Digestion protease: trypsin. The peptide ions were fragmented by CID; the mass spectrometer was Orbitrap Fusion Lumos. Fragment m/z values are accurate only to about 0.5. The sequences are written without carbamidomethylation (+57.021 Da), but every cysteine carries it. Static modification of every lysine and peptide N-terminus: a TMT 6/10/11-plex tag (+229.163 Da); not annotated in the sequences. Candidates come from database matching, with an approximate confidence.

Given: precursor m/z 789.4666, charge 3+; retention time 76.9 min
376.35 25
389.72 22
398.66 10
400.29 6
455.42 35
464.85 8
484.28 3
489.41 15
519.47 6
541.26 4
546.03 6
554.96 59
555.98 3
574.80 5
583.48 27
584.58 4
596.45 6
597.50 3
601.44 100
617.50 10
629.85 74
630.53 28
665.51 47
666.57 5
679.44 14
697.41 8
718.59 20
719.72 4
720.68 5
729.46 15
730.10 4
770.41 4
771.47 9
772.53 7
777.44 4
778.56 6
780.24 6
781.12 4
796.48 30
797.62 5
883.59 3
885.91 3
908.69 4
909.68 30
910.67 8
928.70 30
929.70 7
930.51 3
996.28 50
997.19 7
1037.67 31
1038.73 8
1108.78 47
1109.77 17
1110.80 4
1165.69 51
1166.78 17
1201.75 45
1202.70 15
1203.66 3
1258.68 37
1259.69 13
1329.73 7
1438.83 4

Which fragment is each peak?
601.44 y8++; 629.85 y9++; 554.96 b9++; 1165.69 b10+; 996.28 b17++; 1108.78 b9+; 665.51 y10++; 1201.75 y8+; 1258.68 y9+; 455.42 b7++; 1037.67 b8+; 928.70 y6+; 796.48 b6+; 909.68 b7+; 583.48 b10++; 376.35 y1+; 718.59 y4+; 1109.77 b9+ 13C; 1166.78 b10+ 13C; 489.41 y2+; 729.46 y11++; 1202.70 y8+ 13C; 679.44 b5-H2O+; 1259.69 y9+ 13C; 617.50 y3+; 697.41 b5+; 464.85 y6++; 1038.73 b8+ 13C; 1329.73 y10+; 929.70 y6+ 13C; 596.45 b4+; 778.56 b6-H2O+; 400.29 b2+; 546.03 b9-H2O++; 797.62 b6+ 13C; 1438.83 b12+; 719.72 y4+ 13C; 597.50 b4+ 13C

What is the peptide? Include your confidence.
1. AVPVTVIQAGP[Oxidation]CPITQIK (90%)

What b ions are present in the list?
b2, b4, b5, b6, b7, b8, b9, b10, b12 and b17.

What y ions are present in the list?
y1, y2, y3, y4, y6, y8, y9, y10 and y11.

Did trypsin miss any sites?
Zero missed sites.